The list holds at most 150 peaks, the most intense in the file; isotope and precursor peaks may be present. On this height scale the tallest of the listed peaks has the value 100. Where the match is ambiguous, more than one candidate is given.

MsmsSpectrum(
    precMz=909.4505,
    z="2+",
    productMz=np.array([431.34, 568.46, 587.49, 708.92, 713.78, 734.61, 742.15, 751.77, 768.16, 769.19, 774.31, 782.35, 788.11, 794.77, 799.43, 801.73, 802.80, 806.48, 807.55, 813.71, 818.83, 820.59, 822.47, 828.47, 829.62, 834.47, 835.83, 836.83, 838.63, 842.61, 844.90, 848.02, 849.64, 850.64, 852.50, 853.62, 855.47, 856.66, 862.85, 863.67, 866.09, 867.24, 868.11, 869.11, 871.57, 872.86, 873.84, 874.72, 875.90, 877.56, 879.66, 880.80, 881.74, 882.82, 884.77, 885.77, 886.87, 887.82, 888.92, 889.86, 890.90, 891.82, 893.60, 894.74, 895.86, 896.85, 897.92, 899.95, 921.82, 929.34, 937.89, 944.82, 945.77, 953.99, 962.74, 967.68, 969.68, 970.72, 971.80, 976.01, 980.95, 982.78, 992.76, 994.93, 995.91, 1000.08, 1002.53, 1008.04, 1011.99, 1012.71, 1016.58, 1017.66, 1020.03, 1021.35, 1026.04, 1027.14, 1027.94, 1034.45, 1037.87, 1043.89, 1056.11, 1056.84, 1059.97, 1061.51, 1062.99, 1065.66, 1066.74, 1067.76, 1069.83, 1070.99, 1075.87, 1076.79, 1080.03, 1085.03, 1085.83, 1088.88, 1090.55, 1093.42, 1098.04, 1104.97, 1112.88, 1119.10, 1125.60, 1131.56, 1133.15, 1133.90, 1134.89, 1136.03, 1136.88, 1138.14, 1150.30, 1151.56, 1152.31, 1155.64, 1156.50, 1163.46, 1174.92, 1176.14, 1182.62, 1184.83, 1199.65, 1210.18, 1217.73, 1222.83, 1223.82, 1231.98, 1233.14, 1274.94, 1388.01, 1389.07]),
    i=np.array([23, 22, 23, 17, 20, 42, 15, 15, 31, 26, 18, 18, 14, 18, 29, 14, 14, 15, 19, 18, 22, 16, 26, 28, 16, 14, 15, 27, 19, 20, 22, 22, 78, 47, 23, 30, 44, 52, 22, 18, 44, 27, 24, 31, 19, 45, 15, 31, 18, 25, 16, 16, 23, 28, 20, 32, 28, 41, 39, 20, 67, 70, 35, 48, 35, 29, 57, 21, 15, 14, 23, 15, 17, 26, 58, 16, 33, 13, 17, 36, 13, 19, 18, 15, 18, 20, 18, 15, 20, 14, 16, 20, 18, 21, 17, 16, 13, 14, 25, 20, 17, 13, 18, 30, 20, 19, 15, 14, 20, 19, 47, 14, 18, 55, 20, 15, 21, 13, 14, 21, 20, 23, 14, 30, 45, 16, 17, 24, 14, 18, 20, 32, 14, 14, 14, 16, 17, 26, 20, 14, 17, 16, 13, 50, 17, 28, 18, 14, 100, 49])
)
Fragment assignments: 1388.01 [b11]; 849.64 [y6]; 962.74 [y7]; 856.66 [b7]; 1222.83 [y9]; 1389.07 [b11 iso1]; 1075.87 [y8]; 850.64 [y6 iso1]; 734.61 [y5]; 969.68 [b8]; 587.49 [y4]; 431.34 [y3]; 568.46 [a5]; 838.63 [b7-H2O]; 1223.82 [y9 iso1]; 1076.79 [y8 iso1]; 970.72 [b8 iso1]
Candidates:
1) YAFDVFLLDFRPWE (prob. 0.98)
Modified residues: none | Molecular formula: C91H120N18O22 | Calculated mass: 1816.8825 Da | Precursor error: +2.2 ppm | Share of listed intensity explained: 19% | Precursor neutral mass: 1816.886 Da

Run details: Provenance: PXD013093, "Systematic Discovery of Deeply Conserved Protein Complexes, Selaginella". The specimen is from Selaginella moellendorffii. Conditions of this sample: run type: fraction series; material: green tissue; extract: native protein extract, size exclusion chromatography; fraction: SEC fraction 23. The proteins had been digested by trypsin. Which instrument? Orbitrap Fusion Lumos. Fragment masses are of low resolution, good to about 0.5 m/z.